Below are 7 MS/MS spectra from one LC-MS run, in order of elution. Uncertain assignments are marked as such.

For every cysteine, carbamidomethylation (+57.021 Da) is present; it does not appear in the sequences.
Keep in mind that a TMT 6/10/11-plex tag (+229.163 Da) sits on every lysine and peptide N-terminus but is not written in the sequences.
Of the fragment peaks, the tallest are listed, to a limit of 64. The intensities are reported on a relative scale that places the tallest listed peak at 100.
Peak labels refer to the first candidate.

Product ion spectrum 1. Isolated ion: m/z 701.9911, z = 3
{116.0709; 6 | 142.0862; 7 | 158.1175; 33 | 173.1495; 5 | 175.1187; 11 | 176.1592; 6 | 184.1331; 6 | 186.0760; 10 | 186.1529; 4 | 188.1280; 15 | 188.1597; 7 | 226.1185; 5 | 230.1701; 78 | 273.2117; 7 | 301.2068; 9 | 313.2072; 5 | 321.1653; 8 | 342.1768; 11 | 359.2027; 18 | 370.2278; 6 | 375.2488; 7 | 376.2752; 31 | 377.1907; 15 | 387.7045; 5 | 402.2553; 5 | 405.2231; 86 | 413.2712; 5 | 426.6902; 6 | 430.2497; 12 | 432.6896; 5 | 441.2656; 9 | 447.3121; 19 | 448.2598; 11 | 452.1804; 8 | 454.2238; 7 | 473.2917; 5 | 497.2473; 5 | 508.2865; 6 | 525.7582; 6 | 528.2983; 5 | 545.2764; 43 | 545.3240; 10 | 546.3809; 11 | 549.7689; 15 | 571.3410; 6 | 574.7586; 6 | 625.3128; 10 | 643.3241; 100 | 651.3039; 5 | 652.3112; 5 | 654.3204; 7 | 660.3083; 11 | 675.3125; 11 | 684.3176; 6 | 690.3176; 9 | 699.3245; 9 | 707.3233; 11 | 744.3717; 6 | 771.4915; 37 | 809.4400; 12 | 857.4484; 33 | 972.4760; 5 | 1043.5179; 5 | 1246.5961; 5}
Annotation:
376.2752 y1 +K
447.3121 y2 +A
546.3809 y3 +V
771.4915 y5 +PQ
549.7689 y8^2 +SSD[Cation:Ca]
699.3245 y11^2 +PSD
707.3233 b5
454.2238 y6-17^2
497.2473 y7-18^2
690.3176 y11-18^2
370.2278 b2-64
441.2656 b3-64
528.2983 b4-64
643.3241 b5-64
230.1701 tag ion
ID: M[Oxidation]GASDPSDSSDPQVAK with a calcium ion in place of two protons (+37.947 Da) (unlocalised) (confidence 40%)
Neutral mass: 2102.951 Da

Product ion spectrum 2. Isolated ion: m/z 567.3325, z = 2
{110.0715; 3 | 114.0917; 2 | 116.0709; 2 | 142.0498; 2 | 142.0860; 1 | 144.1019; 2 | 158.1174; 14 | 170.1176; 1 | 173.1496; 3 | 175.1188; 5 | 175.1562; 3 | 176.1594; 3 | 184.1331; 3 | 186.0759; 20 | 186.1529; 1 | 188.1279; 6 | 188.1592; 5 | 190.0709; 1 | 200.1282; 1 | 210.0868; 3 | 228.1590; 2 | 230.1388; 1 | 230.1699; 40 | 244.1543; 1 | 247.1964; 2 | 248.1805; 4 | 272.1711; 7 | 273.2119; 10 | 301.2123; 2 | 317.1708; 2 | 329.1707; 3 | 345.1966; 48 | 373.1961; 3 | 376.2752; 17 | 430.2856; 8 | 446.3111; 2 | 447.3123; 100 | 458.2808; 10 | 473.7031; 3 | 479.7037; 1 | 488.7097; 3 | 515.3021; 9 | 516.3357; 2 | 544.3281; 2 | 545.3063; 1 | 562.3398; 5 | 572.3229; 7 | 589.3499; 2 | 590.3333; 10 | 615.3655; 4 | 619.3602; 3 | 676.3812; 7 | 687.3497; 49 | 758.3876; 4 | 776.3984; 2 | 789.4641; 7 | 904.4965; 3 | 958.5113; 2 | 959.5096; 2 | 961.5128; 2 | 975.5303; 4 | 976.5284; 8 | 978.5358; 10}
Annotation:
376.2752 y1 +K
447.3123 y2 +A
562.3398 y3 +N[Deamidated]
619.3602 y4 +G
676.3812 y5 +G
789.4641 y6 +L
345.1966 b1 +D
458.2808 b2 +L
515.3021 b3 +G
572.3229 b4 +G
687.3497 b5 +N[Deamidated]
758.3876 b6 +A
544.3281 y3-18
430.2856 a2
230.1699 tag ion
ID: DLGGN[Deamidated]AK (confidence 99%)
Mods: deamidation on N5; Calculated monoisotopic mass: 1132.6494 Da; Cleavages seen: 6 of 6; Neutral mass: 1132.650 Da

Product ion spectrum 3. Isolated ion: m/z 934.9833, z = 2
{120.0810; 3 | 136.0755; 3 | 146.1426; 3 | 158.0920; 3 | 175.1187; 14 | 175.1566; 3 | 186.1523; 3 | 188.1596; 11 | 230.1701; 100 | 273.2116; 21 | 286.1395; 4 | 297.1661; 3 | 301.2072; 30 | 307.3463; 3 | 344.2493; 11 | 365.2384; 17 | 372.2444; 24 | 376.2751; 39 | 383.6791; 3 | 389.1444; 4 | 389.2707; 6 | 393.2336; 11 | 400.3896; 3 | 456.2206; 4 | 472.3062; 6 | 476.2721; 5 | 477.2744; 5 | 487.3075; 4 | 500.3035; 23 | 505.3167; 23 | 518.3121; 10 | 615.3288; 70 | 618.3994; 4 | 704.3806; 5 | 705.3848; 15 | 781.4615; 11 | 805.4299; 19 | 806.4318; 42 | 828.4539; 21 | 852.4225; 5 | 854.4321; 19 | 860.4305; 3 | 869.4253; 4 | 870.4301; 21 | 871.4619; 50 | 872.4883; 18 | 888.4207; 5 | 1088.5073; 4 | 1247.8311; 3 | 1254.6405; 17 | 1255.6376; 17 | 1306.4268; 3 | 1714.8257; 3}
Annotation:
376.2751 y1 +K
505.3167 y2 +E
618.3994 y3 +I
781.4615 y4 +Y
1254.6405 y9
301.2072 b1 +A
372.2444 b2 +A
500.3035 b3 +Q
615.3288 b4 +N[Deamidated]
888.4207 b7 +SGE
1088.5073 b9 +AE
487.3075 y2-18
273.2116 a1
344.2493 a2
472.3062 a3
860.4305 a7
136.0755 imm(Y)
230.1701 tag ion
1255.6376 y9 iso1
ID: AAQN[Deamidated]SGEAEYIEK (confidence 99%)
Mods: deamidation on N4; Calculated monoisotopic mass: 1867.9569 Da; Cleavages seen: 9 of 12; Neutral mass: 1867.952 Da

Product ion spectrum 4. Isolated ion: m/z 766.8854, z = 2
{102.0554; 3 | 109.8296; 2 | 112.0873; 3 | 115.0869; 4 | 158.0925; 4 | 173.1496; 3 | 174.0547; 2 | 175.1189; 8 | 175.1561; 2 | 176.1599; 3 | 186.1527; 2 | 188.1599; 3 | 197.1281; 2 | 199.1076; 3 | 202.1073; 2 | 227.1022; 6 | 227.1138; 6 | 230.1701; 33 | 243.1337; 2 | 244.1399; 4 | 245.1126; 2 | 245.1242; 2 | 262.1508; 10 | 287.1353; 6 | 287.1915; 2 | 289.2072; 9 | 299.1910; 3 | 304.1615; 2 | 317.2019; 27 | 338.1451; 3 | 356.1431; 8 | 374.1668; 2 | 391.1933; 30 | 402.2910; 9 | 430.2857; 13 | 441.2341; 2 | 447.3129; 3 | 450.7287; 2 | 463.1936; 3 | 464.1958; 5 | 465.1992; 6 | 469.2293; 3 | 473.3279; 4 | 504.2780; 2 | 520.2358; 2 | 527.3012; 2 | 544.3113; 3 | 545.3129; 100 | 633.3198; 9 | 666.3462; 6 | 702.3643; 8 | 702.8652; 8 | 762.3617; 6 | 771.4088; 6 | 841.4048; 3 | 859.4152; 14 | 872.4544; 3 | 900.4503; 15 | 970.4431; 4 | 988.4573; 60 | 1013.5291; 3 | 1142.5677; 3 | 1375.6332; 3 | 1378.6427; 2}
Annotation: none
ID: not identified
Neutral mass: 1531.756 Da

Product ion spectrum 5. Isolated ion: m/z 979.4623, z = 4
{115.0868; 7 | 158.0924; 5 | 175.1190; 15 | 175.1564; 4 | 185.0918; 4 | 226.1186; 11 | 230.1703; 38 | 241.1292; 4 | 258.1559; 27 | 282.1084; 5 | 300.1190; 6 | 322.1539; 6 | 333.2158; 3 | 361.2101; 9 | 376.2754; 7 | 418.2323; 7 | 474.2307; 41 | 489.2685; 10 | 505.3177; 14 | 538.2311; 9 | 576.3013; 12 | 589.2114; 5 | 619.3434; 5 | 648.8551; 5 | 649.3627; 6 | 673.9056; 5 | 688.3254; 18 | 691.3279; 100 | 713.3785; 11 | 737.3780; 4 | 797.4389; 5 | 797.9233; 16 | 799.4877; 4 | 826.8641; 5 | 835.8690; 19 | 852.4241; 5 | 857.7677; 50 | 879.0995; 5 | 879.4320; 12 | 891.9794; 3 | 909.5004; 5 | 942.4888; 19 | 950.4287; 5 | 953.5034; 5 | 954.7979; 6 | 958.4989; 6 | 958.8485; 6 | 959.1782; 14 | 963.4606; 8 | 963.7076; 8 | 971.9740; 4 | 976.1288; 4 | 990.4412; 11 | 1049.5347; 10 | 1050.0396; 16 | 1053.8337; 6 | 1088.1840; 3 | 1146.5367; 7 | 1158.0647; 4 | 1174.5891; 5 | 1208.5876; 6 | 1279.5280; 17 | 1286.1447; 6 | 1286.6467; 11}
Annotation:
175.1190 y1 +R
322.1539 y2 +M[Oxidation]
538.2311 y4 +SE
879.0995 y20^3
361.2101 b1 +M
418.2323 b2 +G
489.2685 b3 +A
576.3013 b4 +S
691.3279 b5 +D
990.4412 b8 +PSD
1279.5280 b11 +SSD
158.0924 y1-17
258.1559 y2-64
474.2307 y4-64
688.3254 y6-64
1146.5367 y10-64
333.2158 a1
282.1084 internal-SDP-18
300.1190 internal-SDP
589.2114 internal-PSDSSD
230.1703 tag ion
879.4320 y20^3 iso1
ID: MGASDPSDSSDPQVAKEREEEPVFDVDSEM[Oxidation]R with an M+1 precursor (confidence 90%)
Mods: oxidation on M30; Calculated monoisotopic mass: 3912.8035 Da; Cleavages seen: 10 of 30; Neutral mass: 3913.820 Da (M+1 peak)

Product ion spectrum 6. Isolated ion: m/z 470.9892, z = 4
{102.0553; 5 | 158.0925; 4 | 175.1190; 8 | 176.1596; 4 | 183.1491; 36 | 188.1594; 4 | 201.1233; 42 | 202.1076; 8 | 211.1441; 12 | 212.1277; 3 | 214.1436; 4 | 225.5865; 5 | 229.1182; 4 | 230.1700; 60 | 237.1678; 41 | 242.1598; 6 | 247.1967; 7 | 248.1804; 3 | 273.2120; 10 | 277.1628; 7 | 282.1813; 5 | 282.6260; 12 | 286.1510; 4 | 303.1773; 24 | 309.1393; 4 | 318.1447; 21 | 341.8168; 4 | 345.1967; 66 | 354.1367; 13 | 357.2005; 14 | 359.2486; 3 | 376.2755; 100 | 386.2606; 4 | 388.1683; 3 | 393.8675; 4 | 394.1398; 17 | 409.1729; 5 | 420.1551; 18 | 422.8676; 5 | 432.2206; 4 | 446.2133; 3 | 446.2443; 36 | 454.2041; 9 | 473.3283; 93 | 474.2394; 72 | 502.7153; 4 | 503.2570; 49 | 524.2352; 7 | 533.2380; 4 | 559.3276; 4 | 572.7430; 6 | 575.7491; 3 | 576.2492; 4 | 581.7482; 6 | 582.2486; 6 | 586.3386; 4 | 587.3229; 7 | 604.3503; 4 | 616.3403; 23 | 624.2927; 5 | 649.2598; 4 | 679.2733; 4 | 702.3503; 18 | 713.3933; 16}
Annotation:
376.2755 y1 +K
473.3283 y2 +P
237.1678 y2^2
345.1967 b1 +D
474.2394 b2 +E
587.3229 b3 +I
702.3503 b4 +D
359.2486 y1-17
446.2443 a2
559.3276 a3
201.1233 internal-SL
229.1182 internal-ID
102.0553 imm(E)
230.1700 tag ion
ID: DEIDAPNASLDPK plus a calcium ion in place of two protons (+37.947 Da), site not determined (confidence 90%)
Neutral mass: 1879.928 Da

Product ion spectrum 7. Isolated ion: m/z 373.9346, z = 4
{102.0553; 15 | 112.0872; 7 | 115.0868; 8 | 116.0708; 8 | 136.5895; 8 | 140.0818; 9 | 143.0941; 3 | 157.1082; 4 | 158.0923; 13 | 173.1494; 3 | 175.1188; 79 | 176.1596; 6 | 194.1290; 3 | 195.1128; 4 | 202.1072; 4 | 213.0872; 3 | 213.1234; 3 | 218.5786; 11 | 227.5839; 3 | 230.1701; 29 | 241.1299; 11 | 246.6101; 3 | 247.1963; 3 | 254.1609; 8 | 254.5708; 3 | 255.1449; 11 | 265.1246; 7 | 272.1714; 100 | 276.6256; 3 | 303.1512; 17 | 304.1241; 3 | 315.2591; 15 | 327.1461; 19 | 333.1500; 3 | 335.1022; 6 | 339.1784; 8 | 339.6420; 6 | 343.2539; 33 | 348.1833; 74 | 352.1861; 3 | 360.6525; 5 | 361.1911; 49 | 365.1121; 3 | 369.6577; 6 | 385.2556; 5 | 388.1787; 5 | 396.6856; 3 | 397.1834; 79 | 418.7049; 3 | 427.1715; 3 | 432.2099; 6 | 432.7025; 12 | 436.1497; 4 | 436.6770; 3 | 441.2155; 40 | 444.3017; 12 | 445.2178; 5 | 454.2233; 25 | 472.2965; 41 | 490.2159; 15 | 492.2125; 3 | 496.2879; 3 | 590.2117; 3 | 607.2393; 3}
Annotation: none
ID: none found
Neutral mass: 1491.709 Da

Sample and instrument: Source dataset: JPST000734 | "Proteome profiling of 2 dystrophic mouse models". The specimen is from Mus musculus. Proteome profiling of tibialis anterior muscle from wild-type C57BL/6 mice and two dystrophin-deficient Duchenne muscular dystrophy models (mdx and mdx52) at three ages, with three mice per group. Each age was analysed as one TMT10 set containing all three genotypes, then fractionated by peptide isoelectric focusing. Recorded for this sample: strain: C57BL/6 background; material: tibialis anterior muscle; health: mixed: healthy and Duchenne muscular dystrophy models; time: 16 weeks of age; multiplexed genotypes: wild type, mdx, mdx52 (3 mice each); fraction: IEF fraction 08. Digestion enzyme: trypsin. Spectra were acquired by HCD fragmentation; the instrument was Q Exactive.